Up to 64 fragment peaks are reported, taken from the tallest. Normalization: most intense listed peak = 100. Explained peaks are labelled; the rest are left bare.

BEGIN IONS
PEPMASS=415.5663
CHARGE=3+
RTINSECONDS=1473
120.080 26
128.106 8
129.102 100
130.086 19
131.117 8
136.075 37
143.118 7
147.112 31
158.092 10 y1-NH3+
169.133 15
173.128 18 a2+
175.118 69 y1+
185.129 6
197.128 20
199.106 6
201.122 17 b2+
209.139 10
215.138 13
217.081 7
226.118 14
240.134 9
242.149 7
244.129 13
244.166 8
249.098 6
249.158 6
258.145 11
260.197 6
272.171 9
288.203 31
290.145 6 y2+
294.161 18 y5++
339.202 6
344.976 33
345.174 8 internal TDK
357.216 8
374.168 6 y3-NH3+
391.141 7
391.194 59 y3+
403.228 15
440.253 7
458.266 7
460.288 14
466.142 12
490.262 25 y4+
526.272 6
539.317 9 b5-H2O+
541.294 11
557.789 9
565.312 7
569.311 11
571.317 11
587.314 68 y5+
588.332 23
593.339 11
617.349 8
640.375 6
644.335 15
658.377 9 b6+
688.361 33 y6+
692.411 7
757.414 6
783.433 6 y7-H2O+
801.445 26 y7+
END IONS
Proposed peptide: VTDKLTPVTDR
How sure: confident
Mods: none
Elemental formula: C53H93N15O19
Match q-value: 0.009

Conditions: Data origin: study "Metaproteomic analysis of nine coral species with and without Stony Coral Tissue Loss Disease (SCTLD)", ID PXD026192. Sample details: organism: Meandrina meandrites; material: coral nubbin (tissue with skeleton). Protein cleavage by trypsin. Which instrument? Orbitrap Fusion Lumos.